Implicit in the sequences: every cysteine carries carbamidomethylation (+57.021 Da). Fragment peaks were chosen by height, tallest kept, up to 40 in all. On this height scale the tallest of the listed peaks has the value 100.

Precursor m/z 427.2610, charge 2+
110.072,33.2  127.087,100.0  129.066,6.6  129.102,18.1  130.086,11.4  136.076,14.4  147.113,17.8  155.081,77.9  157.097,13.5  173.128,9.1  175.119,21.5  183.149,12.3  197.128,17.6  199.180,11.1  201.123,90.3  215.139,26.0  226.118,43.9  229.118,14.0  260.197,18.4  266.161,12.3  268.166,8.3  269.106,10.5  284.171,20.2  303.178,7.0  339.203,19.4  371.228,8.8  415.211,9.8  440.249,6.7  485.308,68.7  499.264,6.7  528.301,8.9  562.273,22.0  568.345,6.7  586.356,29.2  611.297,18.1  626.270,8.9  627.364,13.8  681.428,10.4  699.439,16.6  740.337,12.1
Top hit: GPLTPQIK (0.99)
PTMs: none; Chemical formula: C39H68N10O11; Precursor mass error: +0.6 ppm; Share of listed intensity explained: 57%; Neutral mass: 852.507 Da
Peak annotations: 127.087 is a2; 129.102 is y1-H2O; 130.086 is y1-NH3; 147.113 is y1; 155.081 is b2; 197.128 is internal LT-H2O; 215.139 is internal LT; 226.118 is internal PQ; 260.197 is y2; 268.166 is b3; 339.203 is internal PQI; 371.228 is y3-NH3; 440.249 is internal LTPQ; 485.308 is y4; 568.345 is y5-H2O; 586.356 is y5; 681.428 is y6-H2O; 699.439 is y6

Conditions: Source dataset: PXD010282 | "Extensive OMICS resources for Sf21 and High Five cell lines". Species in the dataset: Spodoptera frugiperda and Trichoplusia ni. Digestion: trypsin. These are deconvoluted peaks, so an ion of higher charge, the precursor included, can appear at its 1+ m/z.